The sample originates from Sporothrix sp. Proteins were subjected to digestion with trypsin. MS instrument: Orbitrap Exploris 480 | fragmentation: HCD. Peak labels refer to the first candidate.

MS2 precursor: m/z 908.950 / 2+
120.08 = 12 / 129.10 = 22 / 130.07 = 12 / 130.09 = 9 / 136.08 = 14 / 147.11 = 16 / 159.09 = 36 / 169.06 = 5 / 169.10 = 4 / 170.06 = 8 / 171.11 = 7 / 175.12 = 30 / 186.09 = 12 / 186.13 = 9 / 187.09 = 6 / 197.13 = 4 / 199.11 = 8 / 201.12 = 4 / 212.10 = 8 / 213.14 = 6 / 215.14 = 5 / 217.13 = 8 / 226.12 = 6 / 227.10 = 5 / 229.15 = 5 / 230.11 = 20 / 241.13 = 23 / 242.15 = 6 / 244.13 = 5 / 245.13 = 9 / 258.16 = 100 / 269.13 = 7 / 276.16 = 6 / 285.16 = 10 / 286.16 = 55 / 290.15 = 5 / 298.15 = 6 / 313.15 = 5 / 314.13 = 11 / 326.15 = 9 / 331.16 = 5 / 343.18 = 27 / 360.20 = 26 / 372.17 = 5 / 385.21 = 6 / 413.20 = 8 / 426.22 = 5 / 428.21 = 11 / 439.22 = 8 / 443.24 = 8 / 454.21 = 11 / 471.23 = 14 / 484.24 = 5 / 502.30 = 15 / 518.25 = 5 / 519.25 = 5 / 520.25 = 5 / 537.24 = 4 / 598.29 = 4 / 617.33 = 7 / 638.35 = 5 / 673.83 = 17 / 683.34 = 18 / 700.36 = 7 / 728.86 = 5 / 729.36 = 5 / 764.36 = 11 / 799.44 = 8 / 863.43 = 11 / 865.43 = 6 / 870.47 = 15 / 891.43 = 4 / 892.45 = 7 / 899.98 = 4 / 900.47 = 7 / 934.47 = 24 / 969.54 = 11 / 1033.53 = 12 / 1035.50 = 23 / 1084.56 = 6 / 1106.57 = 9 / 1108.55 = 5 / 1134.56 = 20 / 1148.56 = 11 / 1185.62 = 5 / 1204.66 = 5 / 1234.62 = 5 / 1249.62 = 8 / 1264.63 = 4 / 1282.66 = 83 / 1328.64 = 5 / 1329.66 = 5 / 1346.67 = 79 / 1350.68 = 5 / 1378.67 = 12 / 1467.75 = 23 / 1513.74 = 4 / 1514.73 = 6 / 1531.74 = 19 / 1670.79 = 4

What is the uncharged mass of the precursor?
Subtract 1.00728 from the m/z and multiply the result by 2: 1815.885 Da.

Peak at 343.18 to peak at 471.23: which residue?
A residue mass of 128.06, that of glutamine (Q), matches the observed gap of 128.05.

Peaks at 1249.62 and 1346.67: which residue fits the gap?
Observed 97.05, residue mass 97.05, matched to proline (P).

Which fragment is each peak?
- imm(W), 159.09
- int(VA), 171.11
- y1, 175.12
- int(GQ), 186.09
- int(PT), 199.11
- int(QP), 226.12
- a2, 258.16
- int(VGQ), 285.16
- b2, 286.16
- y2, 290.15
- int(PTD), 314.13
- b3, 343.18
- int(DVAV), 385.21
- int(PTDV), 413.20
- a4, 443.24
- b4-NH3, 454.21
- b4, 471.23
- int(PTDVA), 484.24
- y4, 502.30
- y5, 617.33
- y12²⁺, 673.83
- y6-CH4SO, 700.36
- y13-H2O²⁺, 728.86
- y13-NH3²⁺, 729.36
- y6, 764.36
- y7-CH4SO, 799.44
- y7, 863.43
- b8-H2O, 865.43
- y8-CH4SO, 870.47
- y8, 934.47
- y9-CH4SO, 969.54
- y9, 1033.53
- y10-CH4SO, 1084.56
- y10, 1148.56
- y11-CH4SO, 1185.62
- y11, 1249.62
- y12-CH4SO, 1282.66
- y12-H2O, 1328.64
- y12-NH3, 1329.66
- y12, 1346.67
- y14-CH4SO, 1467.75
- y14-H2O, 1513.74
- y14-NH3, 1514.73
- y14, 1531.74

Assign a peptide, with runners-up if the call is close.
WVGQPTDVAVM(ox)DLVDR
Est. probability: 99%